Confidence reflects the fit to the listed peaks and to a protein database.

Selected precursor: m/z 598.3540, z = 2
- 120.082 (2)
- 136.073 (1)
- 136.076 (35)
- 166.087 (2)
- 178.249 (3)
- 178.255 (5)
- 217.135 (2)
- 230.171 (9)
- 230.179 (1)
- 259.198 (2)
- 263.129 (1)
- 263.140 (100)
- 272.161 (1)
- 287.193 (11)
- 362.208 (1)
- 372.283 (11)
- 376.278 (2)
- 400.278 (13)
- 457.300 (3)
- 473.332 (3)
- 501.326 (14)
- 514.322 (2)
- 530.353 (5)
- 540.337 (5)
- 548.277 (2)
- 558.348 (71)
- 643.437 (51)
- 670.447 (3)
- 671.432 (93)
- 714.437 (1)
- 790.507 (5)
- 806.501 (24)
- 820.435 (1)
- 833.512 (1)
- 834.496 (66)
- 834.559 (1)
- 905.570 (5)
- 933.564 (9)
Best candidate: (+229.16)-GITGIYVPF
Conf.: 99%
Molecular formula: C56[13C]4H91N10[15N]O14
Matched intensity: 94%
Species: Desulfitobacterium hafniense
Observed mass: 1194.693 Da
Order taken from the database: none
Peaks accounted for: 120.08: F immonium, 136.08: Y immonium, 166.09: y1, 230.17: whole tag, 259.20: a1, 263.14: y2, 272.16: internal-ITG, 287.19: b1, 362.21: y3, 372.28: a2, 400.28: b2, 473.33: a3, 501.33: b3, 530.35: a4, 540.34: b4-H2O, 558.35: b4, 643.44: a5, 671.43: b5, 806.50: a6, 834.50: b6, 905.57: a7, 933.56: b7

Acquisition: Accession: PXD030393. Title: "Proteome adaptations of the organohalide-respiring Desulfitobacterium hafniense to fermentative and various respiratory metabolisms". Sample: Desulfitobacterium hafniense DCB-2. The sample: strain: DCB-2; material: cells; extract: OFF-Gel peptide fraction; fraction: 07. enzyme=trypsin. Which instrument and fragmentation? Orbitrap Fusion Lumos and HCD.